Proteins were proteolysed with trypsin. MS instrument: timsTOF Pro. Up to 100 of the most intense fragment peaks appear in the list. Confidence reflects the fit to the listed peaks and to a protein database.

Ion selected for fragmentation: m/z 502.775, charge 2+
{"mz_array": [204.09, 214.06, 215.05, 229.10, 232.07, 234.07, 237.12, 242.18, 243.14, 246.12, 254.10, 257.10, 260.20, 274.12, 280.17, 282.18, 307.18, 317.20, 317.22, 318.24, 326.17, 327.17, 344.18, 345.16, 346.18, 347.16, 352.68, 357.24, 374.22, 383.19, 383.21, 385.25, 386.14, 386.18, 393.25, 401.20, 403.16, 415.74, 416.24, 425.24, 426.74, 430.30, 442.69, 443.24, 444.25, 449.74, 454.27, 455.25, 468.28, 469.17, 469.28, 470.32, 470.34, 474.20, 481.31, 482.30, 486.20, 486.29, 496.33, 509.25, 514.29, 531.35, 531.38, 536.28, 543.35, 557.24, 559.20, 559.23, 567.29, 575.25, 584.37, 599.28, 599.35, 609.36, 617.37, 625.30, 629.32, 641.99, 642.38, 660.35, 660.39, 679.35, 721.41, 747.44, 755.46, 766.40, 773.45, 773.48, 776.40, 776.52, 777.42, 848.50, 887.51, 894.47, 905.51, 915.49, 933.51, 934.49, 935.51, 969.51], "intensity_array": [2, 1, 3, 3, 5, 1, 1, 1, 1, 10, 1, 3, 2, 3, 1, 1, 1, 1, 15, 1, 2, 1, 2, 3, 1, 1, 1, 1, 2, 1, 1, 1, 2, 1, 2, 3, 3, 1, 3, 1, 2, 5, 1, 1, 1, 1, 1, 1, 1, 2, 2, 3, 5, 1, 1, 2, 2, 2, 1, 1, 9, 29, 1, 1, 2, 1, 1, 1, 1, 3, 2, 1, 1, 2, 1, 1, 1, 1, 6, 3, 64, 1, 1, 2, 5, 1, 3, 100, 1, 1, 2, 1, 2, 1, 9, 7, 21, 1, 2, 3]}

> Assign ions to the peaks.
214.06 (b2-H2O); 232.07 (b2); 242.18 (y2-H2O); 246.12 (int. C[Carbamidomethyl]L-CO); 260.20 (y2); 274.12 (int. C[Carbamidomethyl]L); 317.22 (y3); 326.17 (int. LET-H2O); 344.18 (int. LET); 345.16 (b3); 385.25 (int. TIGL); 401.20 (int. ETIG); 403.16 (int. C[Carbamidomethyl]LE); 430.30 (y4); 474.20 (b4); 531.35 (y5); 557.24 (b5-H2O); 575.25 (b5); 642.38 (y6-H2O); 660.39 (y6); 755.46 (y7-H2O); 773.48 (y7); 915.49 (y8-H2O); 933.51 (y8)

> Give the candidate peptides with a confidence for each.
AC[Carbamidomethyl]LETIGLK
Reliability: 99%
Lower-ranked matches: nothing close